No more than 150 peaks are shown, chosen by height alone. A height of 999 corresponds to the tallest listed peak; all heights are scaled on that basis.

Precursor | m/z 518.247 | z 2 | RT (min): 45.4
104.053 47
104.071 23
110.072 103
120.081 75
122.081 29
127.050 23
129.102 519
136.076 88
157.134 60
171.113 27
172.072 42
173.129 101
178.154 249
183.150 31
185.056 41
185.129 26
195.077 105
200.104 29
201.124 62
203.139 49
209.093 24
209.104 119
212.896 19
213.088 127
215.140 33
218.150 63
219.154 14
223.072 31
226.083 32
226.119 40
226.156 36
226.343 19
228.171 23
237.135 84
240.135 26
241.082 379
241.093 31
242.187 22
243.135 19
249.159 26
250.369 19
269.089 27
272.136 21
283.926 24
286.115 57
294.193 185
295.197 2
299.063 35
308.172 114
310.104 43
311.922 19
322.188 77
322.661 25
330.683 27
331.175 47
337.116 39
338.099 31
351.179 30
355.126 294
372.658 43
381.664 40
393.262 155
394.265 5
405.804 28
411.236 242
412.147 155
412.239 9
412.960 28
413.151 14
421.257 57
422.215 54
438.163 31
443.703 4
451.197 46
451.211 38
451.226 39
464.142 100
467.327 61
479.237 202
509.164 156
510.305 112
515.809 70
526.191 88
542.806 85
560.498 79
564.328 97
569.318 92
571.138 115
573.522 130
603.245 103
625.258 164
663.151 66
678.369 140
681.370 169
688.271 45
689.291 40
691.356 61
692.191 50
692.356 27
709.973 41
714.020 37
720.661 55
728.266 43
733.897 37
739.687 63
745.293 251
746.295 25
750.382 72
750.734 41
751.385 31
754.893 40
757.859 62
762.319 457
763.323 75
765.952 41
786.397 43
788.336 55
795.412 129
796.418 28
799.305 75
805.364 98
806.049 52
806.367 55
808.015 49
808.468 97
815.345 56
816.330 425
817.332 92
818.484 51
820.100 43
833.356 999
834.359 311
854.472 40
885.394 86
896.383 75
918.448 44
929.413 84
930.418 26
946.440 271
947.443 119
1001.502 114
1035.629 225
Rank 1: [Gln->pyro-Glu]-QENGNVHAIA (prob. 0.99)
Bond coverage: 8 of 9 | Residues the ladder does not order: Q1-E2
Assigned peaks:
203.14  y2
411.24  y4
510.31  y5
681.37  y7
795.41  y8
241.08  b2
355.13  b3
412.15  b4
526.19  b5
625.26  b6
762.32  b7
381.66  b7(2+)
833.36  b8
946.44  b9
185.13  y2-H2O
223.07  b2-H2O
337.12  b3-H2O
338.10  b3-NH3
509.16  b5-NH3
745.29  b7-NH3
372.66  b7-H2O(2+)
815.35  b8-H2O
816.33  b8-NH3
929.41  b9-NH3
213.09  a2
805.36  a8
918.45  a9
172.07  int NG
209.10  int HA
237.14  int VH
286.12  int NGN
308.17  int VHA
322.19  int HAI
351.18  int NVH
421.26  int VHAI
422.22  int NVHA
110.07  immonium H
412.24  y4 isotope
413.15  b4 isotope
746.30  b7-NH3 isotope
763.32  b7 isotope
796.42  y8 isotope
806.37  a8 isotope
817.33  b8-NH3 isotope
834.36  b8 isotope
930.42  b9-NH3 isotope
947.44  b9 isotope

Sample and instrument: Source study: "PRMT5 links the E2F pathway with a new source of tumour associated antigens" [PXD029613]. The sample was taken from Homo sapiens. Experimental condition: strain: HCT116; material: colon cancer cells. Digestion protocol: none (no protease). Instrument for these spectra: Orbitrap Fusion Lumos.